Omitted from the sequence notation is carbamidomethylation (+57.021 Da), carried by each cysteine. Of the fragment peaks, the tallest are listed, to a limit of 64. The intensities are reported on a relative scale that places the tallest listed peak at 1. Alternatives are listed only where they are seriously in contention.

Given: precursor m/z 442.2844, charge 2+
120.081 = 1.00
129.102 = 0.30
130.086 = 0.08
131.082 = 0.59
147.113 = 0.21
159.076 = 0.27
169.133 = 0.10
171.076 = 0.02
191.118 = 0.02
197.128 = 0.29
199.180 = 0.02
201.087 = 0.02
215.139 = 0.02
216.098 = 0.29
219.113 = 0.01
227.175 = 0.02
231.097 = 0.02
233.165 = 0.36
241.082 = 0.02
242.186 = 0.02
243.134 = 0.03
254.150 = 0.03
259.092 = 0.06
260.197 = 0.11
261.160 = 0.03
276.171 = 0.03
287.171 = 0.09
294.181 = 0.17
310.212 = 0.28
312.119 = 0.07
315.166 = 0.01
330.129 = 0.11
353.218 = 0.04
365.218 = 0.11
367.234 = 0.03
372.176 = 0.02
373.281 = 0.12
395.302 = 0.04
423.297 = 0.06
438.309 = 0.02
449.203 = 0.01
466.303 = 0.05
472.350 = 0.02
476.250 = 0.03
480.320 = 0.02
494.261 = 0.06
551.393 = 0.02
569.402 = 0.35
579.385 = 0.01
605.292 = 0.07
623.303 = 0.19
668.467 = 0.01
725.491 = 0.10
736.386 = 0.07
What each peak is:
  129.10 y1-H2O
  130.09 y1-NH3
  131.08 a2
  147.11 y1
  159.08 b2
  216.10 b3
  242.19 y2-H2O
  254.15 int(GVP)
  260.20 y2
  287.17 a4
  310.21 int(PVI)
  315.17 b4
  353.22 int(GVPV)
  373.28 y3
  423.30 int(PVIL)
  472.35 y4
  569.40 y5
  668.47 y6
  725.49 y7
Sequences that fit:
1. SAGVPVILK - 99%
Modified residues: none | Mass error: +0.4 ppm | Backbone bonds with an ion: 7 of 8 | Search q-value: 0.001 | Residues whose order the peaks leave open: S1-A2

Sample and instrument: The study's record names Spodoptera frugiperda and Trichoplusia ni. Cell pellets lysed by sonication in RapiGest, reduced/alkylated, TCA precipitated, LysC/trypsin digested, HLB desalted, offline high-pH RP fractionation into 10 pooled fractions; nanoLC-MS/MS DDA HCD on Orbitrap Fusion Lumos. Sample conditions: strain: Sf21; material: cells; extract: tryptic peptides, high pH reversed-phase prefractionated; method: MaxQuant Andromeda peak list, HCD FTMS. Enzyme: trypsin. Note that fragments of known charge are reported as if singly charged.